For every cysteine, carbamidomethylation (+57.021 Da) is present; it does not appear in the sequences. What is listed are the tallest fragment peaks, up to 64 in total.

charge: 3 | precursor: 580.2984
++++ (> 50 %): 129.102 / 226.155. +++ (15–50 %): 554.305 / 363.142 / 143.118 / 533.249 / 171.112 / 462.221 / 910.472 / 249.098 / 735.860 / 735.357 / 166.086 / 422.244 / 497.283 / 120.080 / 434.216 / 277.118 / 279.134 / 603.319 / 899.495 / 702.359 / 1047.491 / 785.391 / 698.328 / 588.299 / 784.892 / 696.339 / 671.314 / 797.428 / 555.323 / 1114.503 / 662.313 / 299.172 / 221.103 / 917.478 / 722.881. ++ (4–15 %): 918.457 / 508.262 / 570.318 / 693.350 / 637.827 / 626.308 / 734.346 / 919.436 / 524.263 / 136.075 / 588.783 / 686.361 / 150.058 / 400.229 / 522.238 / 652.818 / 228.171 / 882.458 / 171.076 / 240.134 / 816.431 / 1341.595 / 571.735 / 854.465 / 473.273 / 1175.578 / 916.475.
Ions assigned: 166.086 = y1 +F, 1341.595 = y11, 671.314 = y11++, 735.357 = y12++ +K, 784.892 = y13++ +V, 171.112 = b2 +AV, 722.881 = b13++, 277.118 = y2-H2O, 143.118 = a2, 120.080 = Imm-F, 735.860 = y12++ 13C, 785.391 = y13++ 13C
What it could be:
1) AVVKECIDRSTGKEF (confidence 90%)
PTMs: only the fixed ones | Formula: C74H123N21O25S | Calculated mass: 1737.8720 Da | Error: +0.8 ppm | Protein: Serine/threonine-protein kinase DCLK2 (DCLK2, Q8N568) | Organism: Homo sapiens | Residues the ladder does not order: A1-V2, E5-K13

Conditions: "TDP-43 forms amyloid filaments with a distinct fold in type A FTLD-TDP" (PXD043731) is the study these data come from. Sample from Homo sapiens. Protease for the digest: chymotrypsin. The spectra come from Orbitrap Eclipse, and fragmentation was by HCD.